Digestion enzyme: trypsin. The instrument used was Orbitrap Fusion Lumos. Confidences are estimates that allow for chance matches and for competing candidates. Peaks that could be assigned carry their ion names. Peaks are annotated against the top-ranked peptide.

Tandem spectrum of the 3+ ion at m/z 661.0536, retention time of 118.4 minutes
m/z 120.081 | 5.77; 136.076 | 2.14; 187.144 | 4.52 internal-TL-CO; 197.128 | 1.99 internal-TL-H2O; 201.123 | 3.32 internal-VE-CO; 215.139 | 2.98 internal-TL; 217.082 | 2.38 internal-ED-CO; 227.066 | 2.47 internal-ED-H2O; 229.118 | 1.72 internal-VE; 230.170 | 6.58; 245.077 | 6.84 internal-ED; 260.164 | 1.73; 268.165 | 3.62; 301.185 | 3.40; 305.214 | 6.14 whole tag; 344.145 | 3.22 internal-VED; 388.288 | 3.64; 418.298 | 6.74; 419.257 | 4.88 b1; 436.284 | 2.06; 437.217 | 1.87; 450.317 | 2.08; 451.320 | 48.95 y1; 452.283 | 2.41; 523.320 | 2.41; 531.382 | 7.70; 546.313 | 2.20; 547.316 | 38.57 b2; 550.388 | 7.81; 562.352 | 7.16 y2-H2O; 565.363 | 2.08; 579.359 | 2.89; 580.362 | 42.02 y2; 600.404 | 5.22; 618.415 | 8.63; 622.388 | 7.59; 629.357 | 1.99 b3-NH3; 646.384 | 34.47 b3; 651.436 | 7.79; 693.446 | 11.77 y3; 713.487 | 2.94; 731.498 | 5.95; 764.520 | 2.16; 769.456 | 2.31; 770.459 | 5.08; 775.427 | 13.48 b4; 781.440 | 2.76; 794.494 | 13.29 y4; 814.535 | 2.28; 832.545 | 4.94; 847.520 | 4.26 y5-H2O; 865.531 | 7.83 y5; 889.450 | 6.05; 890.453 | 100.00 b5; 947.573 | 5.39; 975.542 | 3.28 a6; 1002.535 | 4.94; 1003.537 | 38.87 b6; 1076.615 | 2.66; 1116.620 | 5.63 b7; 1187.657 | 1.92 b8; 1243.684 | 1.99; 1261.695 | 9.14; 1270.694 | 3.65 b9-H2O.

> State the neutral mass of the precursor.
It is 1980.139 Da, since (m/z − 1.00728) × 3 gives that value.

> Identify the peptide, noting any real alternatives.
1. (+304.21)-NQVEDLLATLEK(+304.21) | very high, 99%

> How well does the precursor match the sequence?
The calculated m/z comes out at 661.0536, for an error of +0.1 ppm.

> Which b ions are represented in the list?
b1, b2, b3, b4, b5, b6, b7 and b8.

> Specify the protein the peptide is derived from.
Nicastrin (Ncstn, P57716), residues 391 to 402.

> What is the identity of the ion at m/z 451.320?
The peak at m/z 451.320 is assigned to y1, which represents the last residue (K), charge 1+.